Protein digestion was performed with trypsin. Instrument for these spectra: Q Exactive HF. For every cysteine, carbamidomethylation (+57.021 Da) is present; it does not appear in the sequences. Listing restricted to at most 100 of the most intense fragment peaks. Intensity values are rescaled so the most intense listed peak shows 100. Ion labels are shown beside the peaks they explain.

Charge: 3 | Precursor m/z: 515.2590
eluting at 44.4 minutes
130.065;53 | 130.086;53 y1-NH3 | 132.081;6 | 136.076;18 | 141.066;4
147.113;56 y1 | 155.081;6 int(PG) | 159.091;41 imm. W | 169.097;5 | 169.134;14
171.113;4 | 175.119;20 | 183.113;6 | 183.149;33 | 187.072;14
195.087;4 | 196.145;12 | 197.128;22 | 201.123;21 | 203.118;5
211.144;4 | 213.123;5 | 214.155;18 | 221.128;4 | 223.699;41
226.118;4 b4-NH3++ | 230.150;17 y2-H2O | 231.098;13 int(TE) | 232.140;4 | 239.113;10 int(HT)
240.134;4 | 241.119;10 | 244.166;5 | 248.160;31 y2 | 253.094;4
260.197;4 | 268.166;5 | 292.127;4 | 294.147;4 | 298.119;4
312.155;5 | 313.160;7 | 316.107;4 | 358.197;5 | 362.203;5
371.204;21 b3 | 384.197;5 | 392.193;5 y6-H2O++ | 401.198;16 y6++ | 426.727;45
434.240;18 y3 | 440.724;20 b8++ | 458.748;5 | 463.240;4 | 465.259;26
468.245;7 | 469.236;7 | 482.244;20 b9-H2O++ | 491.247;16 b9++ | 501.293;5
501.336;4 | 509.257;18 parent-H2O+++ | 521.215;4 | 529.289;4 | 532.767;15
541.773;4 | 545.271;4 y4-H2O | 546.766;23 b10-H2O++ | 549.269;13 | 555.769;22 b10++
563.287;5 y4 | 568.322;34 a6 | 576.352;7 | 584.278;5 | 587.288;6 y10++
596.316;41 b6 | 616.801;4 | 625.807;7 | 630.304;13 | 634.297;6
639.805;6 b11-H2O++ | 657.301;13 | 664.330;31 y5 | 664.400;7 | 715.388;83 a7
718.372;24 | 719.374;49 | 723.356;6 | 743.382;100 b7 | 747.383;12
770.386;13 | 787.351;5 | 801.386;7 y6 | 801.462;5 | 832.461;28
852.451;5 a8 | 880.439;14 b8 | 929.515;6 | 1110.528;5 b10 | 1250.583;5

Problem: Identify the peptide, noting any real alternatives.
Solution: VDRPGAFHTEWTK (0.99)